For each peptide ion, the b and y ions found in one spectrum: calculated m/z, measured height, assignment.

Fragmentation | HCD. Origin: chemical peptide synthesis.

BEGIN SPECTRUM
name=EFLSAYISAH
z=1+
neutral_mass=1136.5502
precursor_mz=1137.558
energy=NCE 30
           m/z Intensität (%)      Zuordnung
--------------------------------------------
       156.077             82             y1
       227.114             24             y2
       277.118             35             b2
       314.146            100             y3
       390.202             24             b3
       427.230             51             y4
       548.271             39             b5
       590.293             34             y5
       661.330             20             y6
       711.335             51             b6
       748.362             19             y7
       824.419             18             b7
       861.446             19             y8
END SPECTRUM

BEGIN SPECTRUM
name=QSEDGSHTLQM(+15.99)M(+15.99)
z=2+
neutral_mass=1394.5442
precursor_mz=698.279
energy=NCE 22
           m/z Intensität (%)      Zuordnung
--------------------------------------------
       166.053             38             y1
       216.098             12             b2
       313.089            100             y2
       345.140              9             b3
       441.147             38             y3
       460.167              6             b4
       526.213              3          y9^2+
       542.239              3         b10^2+
       554.231              9             y4
       590.734              3         y10^2+
       615.756             24         b11^2+
       634.250              6         y11^2+
       655.279             12             y5
       741.280              6             b7
       792.338              9             y6
       842.328              6             b8
       879.370              6             y7
       936.391             15             y8
       955.412             26             b9
      1051.418             15             y9
      1083.470             35            b10
      1180.461             18            y10
      1230.505             12            b11
      1267.493              6            y11
END SPECTRUM

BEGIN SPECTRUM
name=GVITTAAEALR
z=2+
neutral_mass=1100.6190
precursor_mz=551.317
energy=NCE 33
           m/z Intensität (%)      Zuordnung
--------------------------------------------
       157.097             23             b2
       175.119             13             y1
       270.181             21             b3
       280.164              2          y5^2+
       288.203              5             y2
       359.240             17             y3
       366.206              3          y7^2+
       371.229             11             b4
       416.730              1          y8^2+
       488.283             15             y4
       559.320             44             y5
       630.357             56             y6
       731.405             71             y7
       814.430              4             b9
       832.452            100             y8
       927.515              2            b10
       945.536             19             y9
END SPECTRUM

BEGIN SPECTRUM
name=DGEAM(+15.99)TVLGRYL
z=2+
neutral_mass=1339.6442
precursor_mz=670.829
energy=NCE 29
           m/z Intensität (%)      Zuordnung
--------------------------------------------
       132.102              7             y1
       173.056             12             b2
       295.165             10             y2
       302.098             42             b3
       373.135             25             b4
       451.266              7             y3
       484.765              4          y8^2+
       508.288             90             y4
       520.171             12             b5
       520.284              4          y9^2+
       523.750              8         b10^2+
       621.218              7             b6
       621.372            100             y5
       720.287              5             b7
       720.440             40             y6
       821.488             71             y7
       833.371              4             b8
       968.523             27             y8
      1039.560             18             y9
      1046.494              8            b10
      1209.557              1            b11
END SPECTRUM

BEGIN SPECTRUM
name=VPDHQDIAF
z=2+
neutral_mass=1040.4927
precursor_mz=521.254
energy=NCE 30
           m/z Intensität (%)      Zuordnung
--------------------------------------------
       166.086            100             y1
       197.128              3             b2
       237.123             47             y2
       346.654             35          b6^2+
       403.196             13          b7^2+
       438.714              3          b8^2+
       449.214              4             b4
       471.719              4          y8^2+
       577.273              4             b5
       692.300             50             b6
       805.384             45             b7
       876.421             38             b8
       942.432              6             y8
END SPECTRUM

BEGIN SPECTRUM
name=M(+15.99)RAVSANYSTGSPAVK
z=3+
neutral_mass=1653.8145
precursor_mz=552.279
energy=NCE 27
           m/z Intensität (%)      Zuordnung
--------------------------------------------
       147.113             11             y1
       246.181              3             y2
       316.663              4          b6^2+
       317.218              1             y3
       330.190              6          y7^2+
       373.684             25          b7^2+
       373.706              1          y8^2+
       375.181              2             b3
       414.271             15             y4
       455.216             24          b8^2+
       474.249             15             b4
       498.732              9          b9^2+
       501.303             10             y5
       512.259              1         y10^2+
       558.325             62             y6
       561.281             18             b5
       632.318             38             b6
       659.372             77             y7
       746.361            100             b7
       746.404             32             y8
       909.425             13             b8
       996.457              3             b9
      1023.511              2            y10
END SPECTRUM

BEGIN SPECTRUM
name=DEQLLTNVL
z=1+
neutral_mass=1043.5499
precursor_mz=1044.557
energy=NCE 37
           m/z Intensität (%)      Zuordnung
--------------------------------------------
       231.170              2             y2
       245.077             46             b2
       373.135            100             b3
       486.219             25             b4
       599.304              3             b5
       700.351              1             b6
END SPECTRUM